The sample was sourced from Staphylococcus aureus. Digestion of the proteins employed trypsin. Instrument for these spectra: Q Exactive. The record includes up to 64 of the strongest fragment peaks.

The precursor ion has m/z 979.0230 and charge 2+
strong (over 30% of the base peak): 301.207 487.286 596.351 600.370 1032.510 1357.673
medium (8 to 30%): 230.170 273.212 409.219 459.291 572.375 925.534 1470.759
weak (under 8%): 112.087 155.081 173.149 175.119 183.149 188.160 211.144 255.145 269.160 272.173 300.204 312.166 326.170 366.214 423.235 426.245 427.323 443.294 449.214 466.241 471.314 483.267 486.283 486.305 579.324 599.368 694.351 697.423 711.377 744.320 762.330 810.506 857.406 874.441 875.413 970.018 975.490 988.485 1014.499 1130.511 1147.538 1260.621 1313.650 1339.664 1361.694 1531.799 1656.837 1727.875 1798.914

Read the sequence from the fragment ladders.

Precursor neutral mass is 1956.031 Da (m/z 979.0230, charge state 2+).

Stepping through the y ions from the C-terminus, beginning from water plus a proton (19.018):
y1 175.119: +156.101 = R
y2 272.173: +97.054 = P
y4 426.245: +154.072 = a gap that could be G + P
y5 483.267: +57.022 = G
y6 596.351: +113.084 = L/I
y7 711.377: +115.026 = D
y8 874.441: +163.064 = Y
y9 975.490: +101.049 = T
y10 1032.510: +57.020 = G
y11 1147.538: +115.028 = D
y12 1260.621: +113.083 = L/I
y13 1357.673: +97.052 = P
y14 1470.759: +113.086 = L/I
y15 1656.837: +186.078 = W
From: last y ion; to: whole peptide (MH+); difference: 300.20 = A with the terminal +229.16

b series, read from the N-terminus, starting from a proton (1.007):
b1 301.207: +300.200 = A with the terminal +229.16
b2 487.286: +186.079 = W
b3 600.370: +113.084 = L/I
b4 697.423: +97.053 = P
b5 810.506: +113.083 = L/I
b6 925.534: +115.028 = D
b? 1361.694: +436.160 = a stretch of undetermined residues
b? 1531.799: +170.105 = a gap that could be A + V, or G + L/I

Sequence with mass gaps: (tmt)-AWLPLDGTYDLG<gap 154.072>PR. Read L as L or I.

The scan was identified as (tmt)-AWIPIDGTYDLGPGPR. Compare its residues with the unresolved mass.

- PG: calculated 154.074, observed 154.072
Its calculated mass is 1956.031 Da, and the precursor gives 1956.031.

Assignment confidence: 0.99
Explained peaks:
| m/z | ion |
|---|---|
| 112.087 | imm. R-NH3 |
| 155.081 | internal GP |
| 175.119 | y1 |
| 183.149 | internal IP-CO |
| 211.144 | internal IP |
| 230.170 | whole tag |
| 255.145 | y2-NH3 |
| 272.173 | y2 |
| 273.212 | a1 |
| 301.207 | b1 |
| 312.166 | y3-NH3 |
| 326.170 | internal PID |
| 409.219 | y4-NH3 |
| 426.245 | y4 |
| 459.291 | a2 |
| 466.241 | y5-NH3 |
| 483.267 | y5 |
| 487.286 | b2 |
| 572.375 | a3 |
| 579.324 | y6-NH3 |
| 596.351 | y6 |
| 600.370 | b3 |
| 694.351 | y7-NH3 |
| 697.423 | b4 |
| 711.377 | y7 |
| 810.506 | b5 |
| 874.441 | y8 |
| 925.534 | b6 |
| 970.018 | precursor-H2O++ |
| 975.490 | y9 |
| 1014.499 | y10-H2O |
| 1032.510 | y10 |
| 1130.511 | y11-NH3 |
| 1147.538 | y11 |
| 1260.621 | y12 |
| 1339.664 | y13-H2O |
| 1357.673 | y13 |
| 1361.694 | b10 |
| 1470.759 | y14 |
| 1531.799 | b12 |
| 1656.837 | y15 |